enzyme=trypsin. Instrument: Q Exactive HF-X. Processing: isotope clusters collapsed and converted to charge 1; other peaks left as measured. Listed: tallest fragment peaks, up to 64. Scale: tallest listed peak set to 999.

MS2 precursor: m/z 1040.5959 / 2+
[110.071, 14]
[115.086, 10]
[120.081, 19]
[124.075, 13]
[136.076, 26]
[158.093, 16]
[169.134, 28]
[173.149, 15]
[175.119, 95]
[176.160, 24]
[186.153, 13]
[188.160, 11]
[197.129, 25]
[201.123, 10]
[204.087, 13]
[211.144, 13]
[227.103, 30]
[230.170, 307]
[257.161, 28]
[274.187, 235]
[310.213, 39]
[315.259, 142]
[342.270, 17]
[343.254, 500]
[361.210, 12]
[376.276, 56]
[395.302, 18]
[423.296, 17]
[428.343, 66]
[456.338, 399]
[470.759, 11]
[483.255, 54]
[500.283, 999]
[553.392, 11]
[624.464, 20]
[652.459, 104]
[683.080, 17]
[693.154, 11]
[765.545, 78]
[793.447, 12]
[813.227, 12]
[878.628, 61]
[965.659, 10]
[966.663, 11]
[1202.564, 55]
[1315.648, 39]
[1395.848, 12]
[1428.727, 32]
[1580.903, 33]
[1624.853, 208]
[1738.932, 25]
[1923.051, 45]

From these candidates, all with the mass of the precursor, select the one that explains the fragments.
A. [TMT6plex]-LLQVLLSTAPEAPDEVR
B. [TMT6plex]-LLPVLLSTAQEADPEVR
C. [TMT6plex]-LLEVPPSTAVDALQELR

B, i.e. [TMT6plex]-LLPVLLSTAQEADPEVR. Looking at matched b and y ions, we get 5 for A, 15 for B and 4 for C.

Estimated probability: 99%
Fragment matches:
500.28 y4
343.25 b1
456.34 b2
230.17 tag ion
274.19 y2
1624.85 y15
315.26 a1
652.46 b4
175.12 y1
765.55 b5
428.34 a2
878.63 b6
1202.56 y11
483.26 y4-NH3
310.21 internal LPV
1315.65 y12
1580.90 b13
1428.73 y13
227.10 internal PE
257.16 y2-NH3
169.13 internal PV-CO
197.13 internal PV
624.46 a4
423.30 internal LPVL
158.09 y1-NH3
211.14 internal LP
966.66 b7 isotope
553.39 b3
965.66 b7
201.12 internal LS